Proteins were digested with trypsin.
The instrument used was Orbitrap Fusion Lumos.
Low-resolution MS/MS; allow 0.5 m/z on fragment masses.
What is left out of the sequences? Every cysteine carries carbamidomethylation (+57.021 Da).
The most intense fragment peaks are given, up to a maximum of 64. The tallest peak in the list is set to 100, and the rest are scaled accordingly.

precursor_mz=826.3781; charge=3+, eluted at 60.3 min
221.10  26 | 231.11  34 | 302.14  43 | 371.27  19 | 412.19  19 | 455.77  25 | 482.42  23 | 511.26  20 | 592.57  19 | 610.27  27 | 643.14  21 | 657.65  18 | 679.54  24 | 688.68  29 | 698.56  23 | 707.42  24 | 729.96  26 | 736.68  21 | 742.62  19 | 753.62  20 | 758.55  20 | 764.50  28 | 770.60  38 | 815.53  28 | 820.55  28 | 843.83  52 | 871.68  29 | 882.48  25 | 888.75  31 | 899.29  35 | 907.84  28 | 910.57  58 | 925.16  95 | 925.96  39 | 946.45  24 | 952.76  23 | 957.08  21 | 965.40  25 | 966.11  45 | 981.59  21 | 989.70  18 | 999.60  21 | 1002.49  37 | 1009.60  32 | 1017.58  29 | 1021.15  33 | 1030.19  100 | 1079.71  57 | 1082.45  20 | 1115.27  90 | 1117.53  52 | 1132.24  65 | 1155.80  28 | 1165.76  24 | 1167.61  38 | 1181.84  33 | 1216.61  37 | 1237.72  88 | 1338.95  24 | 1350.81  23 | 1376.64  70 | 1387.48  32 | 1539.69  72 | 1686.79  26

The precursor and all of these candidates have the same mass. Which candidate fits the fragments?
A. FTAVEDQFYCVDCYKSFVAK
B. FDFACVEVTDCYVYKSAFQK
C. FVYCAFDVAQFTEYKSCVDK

Answer: A
Looking at matched b and y ions, we get 16 for A, 2 for B and 4 for C.

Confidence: very high
Assignments: 679.54 (y6) | 1002.49 (y8) | 1117.53 (y9) | 1216.61 (y10) | 1376.64 (y11) | 688.68 (y11 2+) | 1539.69 (y12) | 770.60 (y12 2+) | 1686.79 (y13) | 843.83 (y13 2+) | 907.84 (y14 2+) | 965.40 (y15 2+) | 1030.19 (y16 2+) | 1079.71 (y17 2+) | 1115.27 (y18 2+) | 1165.76 (y19 2+) | 231.11 (b2-H2O) | 302.14 (b3-H2O) | 221.10 (a2) | 820.55 (prec-H2O 3+)